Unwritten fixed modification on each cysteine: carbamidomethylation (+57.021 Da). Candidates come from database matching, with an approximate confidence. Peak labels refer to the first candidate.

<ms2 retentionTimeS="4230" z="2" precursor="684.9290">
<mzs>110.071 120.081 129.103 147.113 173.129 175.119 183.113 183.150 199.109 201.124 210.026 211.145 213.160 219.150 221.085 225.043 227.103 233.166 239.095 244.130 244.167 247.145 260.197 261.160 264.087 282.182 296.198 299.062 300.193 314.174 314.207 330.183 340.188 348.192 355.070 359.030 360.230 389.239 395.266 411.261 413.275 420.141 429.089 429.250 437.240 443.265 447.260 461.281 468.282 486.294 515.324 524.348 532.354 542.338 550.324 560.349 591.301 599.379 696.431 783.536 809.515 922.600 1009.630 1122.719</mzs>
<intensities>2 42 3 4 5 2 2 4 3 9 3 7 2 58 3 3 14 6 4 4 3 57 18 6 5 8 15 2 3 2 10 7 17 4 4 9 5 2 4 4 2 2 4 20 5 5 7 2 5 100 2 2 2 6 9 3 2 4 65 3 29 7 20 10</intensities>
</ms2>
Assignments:
y1: 147.11
y2: 260.20
y3: 389.24
y4: 486.29
y5: 599.38
y6: 696.43
y7: 809.52
y8: 922.60
y9: 1009.63
y10: 1122.72
b2: 247.15
b3: 360.23
b4: 447.26
b5: 560.35
y1-H2O: 129.10
y4-H2O: 468.28
b4-H2O: 429.25
b5-H2O: 542.34
a2: 219.15
a5: 532.35
int. LS-CO: 173.13
int. LS-H2O: 183.11
int. IP-CO: 183.15
int. PE-CO: 199.11
int. LS: 201.12
int. IP: 211.15
int. PE: 227.10
int. FL-CO: 233.17
int. FL: 261.16
int. LSI-H2O: 296.20
int. LSI: 314.21
int. FLS-H2O: 330.18
int. IPE: 340.19
int. FLS: 348.19
int. SIIP: 411.26
int. PIPE: 437.24
int. PIPEL: 550.32
imm F: 120.08
Suggested sequence: VFLSIIPIPELK
Confidence in the match: secure, 99%
Chemical formula: C68H113N13O16 | Calculated mass: 1367.8428 Da | Mass error: +0.5 ppm | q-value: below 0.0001 | From protein: DNA/RNA-binding protein Alba-like domain-containing protein (FUG_LOCUS179065, A0A2H3GLZ8) | Residues: 186-197 | Organism: Gibberella zeae | Stretches of unproven order: V1-F2

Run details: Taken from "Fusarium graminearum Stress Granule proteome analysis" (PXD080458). The origin of the sample is Fusarium graminearum. The study characterises heat shock-induced stress granule-like structures in the wheat pathogen Fusarium graminearum, using purification followed by RNA-seq and proteomics. Proteins in the stress granule-enriched fraction were compared with whole-cell lysate under heat shock to find putative stress granule components, such as the mRNA export factor FgYra1. Stress granule-enriched fraction separated by SDS-PAGE; bands excised and trypsin digested; EASY-nLC-1000 with PepMap C18, 90 min gradient; Q Exactive, positive mode, data-dependent top-10 HCD. The proteins were cleaved with trypsin. Mass spectrometer used: Q Exactive.